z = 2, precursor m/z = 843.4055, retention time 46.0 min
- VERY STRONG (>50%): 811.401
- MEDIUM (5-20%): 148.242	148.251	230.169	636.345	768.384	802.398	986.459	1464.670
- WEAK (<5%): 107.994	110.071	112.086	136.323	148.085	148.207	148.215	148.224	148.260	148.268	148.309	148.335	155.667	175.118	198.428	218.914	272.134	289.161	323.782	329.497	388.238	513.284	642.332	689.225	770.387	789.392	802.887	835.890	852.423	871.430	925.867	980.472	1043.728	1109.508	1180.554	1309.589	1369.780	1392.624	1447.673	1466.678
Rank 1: [TMT6plex]-M[Oxidation]EAEQTDLSFNR (probable, 90%)
PTMs: a TMT 6/10/11-plex tag on the N-terminus and oxidation on M1
Chemical formula: C67[13C]4H113N18[15N]O26S
Calculated mass: 1684.7929 Da
Mass error: +2.1 ppm
Cleavages seen: 8 of 11
Organism: Felis catus
Stretches of unproven order: T6-D7, L8-F10
Peak labels: 811.401 is p-64^2, 636.345 is y5, 986.459 is b7-64, 230.169 is intact tag, 1309.589 is y11, 1180.554 is y10, 175.118 is y1, 980.472 is y8, 770.387 is b5-64, 513.284 is b3-64, 871.430 is b6-64, 1109.508 is y9, 272.134 is y2-17, 852.423 is y7, 289.161 is y2, 112.086 is immonium R-17

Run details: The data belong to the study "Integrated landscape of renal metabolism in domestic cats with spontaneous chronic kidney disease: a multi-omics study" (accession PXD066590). The biological source of the sample is Felis catus. Conditions of this sample: material: kidney cortex. The peptides come from proteins digested with trypsin. Measurements were performed with Orbitrap Fusion Lumos as the instrument.